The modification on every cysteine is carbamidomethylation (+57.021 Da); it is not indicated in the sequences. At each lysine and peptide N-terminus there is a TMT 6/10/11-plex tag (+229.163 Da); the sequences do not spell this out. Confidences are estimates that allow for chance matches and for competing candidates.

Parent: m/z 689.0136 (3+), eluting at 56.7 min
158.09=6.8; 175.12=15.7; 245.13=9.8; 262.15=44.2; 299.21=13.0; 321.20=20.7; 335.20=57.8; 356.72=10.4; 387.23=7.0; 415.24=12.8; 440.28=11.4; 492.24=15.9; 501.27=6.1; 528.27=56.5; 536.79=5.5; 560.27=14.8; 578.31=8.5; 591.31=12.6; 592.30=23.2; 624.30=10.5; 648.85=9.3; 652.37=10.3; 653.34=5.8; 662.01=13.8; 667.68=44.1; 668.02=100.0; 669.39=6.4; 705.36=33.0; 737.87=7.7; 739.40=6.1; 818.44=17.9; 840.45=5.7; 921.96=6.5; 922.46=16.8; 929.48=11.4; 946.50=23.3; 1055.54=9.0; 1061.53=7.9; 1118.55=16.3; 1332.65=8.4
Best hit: ARPDSTM(+15.99)DQLNVTESR (99%)
Modified residues: oxidation on M7; Chemical formula: C80[13C]4H142N25[15N]O32S; Error: +3.9 ppm; Intensity explained: 68%; Bond coverage: 9 of 15; From protein: Amidophosphoribosyltransferase (purF, B8FP02); Location: 258-273; Peptide ends: one end was not made by the enzyme; Residues the ladder does not order: A1-D4, S5-M7, T13-E14
Fragment matches:
158.09=6.8 [y1-NH3]; 175.12=15.7 [y1]; 245.13=9.8 [y2-NH3]; 262.15=44.2 [y2]; 299.21=13.0 [?]; 321.20=20.7 [?]; 335.20=57.8 [b4++]; 356.72=10.4 [?]; 387.23=7.0 [?]; 415.24=12.8 [?]; 440.28=11.4 [b2-NH3]; 492.24=15.9 [y4]; 501.27=6.1 [?]; 528.27=56.5 [?]; 536.79=5.5 [?]; 560.27=14.8 [b8++]; 578.31=8.5 [?]; 591.31=12.6 [y5]; 592.30=23.2 [?]; 624.30=10.5 [b9++]; 648.85=9.3 [?]; 652.37=10.3 [b4-NH3]; 653.34=5.8 [?]; 662.01=13.8 [?]; 667.68=44.1 [precursor-CH4SO+++]; 668.02=100.0 [precursor-CH4SO+++ iso1]; 669.39=6.4 [b4]; 705.36=33.0 [y6]; 737.87=7.7 [b11++]; 739.40=6.1 [b5-NH3]; 818.44=17.9 [y7]; 840.45=5.7 [b6-NH3]; 921.96=6.5 [?]; 922.46=16.8 [?]; 929.48=11.4 [y8-NH3]; 946.50=23.3 [y8]; 1055.54=9.0 [b8-CH4SO]; 1061.53=7.9 [y9]; 1118.55=16.3 [?]; 1332.65=8.4 [y12-CH4SO]

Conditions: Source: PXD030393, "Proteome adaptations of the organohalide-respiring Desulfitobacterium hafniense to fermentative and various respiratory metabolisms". The biological source of the sample is Desulfitobacterium hafniense DCB-2. Sample details: strain: DCB-2; material: cells; extract: OFF-Gel peptide fraction; fraction: 02. Cleavage enzyme: trypsin. Fragment spectra were generated by HCD and measured on Orbitrap Fusion Lumos.